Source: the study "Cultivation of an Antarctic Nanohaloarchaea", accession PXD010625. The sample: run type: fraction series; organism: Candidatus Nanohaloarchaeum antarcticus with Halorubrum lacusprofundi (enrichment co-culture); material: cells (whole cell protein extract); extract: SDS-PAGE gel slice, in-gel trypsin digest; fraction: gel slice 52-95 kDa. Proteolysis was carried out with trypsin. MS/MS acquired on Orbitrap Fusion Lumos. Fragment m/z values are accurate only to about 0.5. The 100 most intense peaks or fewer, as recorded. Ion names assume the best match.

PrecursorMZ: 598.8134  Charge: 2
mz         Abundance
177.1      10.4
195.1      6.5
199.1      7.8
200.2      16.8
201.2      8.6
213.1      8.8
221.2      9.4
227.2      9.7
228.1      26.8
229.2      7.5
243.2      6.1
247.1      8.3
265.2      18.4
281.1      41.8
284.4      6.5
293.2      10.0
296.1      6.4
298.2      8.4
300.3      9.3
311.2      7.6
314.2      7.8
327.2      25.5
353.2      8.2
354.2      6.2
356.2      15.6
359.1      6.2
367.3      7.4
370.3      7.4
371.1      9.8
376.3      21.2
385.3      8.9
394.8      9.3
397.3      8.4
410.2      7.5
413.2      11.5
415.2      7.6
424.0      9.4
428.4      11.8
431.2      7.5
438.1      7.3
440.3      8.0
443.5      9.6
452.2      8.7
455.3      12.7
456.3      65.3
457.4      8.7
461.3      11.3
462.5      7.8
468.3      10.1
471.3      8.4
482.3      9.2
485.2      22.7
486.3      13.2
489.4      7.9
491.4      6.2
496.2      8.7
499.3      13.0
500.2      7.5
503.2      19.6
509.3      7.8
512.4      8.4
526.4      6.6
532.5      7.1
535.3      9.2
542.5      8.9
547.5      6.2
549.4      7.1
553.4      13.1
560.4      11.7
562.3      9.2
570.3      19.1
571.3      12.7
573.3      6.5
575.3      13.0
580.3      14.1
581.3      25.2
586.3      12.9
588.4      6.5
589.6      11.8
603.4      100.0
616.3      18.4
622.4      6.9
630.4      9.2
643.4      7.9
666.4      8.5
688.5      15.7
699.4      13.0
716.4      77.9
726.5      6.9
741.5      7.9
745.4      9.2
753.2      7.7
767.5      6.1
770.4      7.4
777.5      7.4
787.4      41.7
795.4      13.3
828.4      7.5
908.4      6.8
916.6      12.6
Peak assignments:
  281.1 y2+
  410.2 y3+
  741.5 y6+
  228.1 b2+
  327.2 b3+
  456.3 b4+
  603.4 b5+
  716.4 b6+
  787.4 b7+
  916.6 b8+
  200.2 a2+
  457.4 b4+ 13C
Plausible peptides:
* (+57.02)-AVVEFLAEYV 75%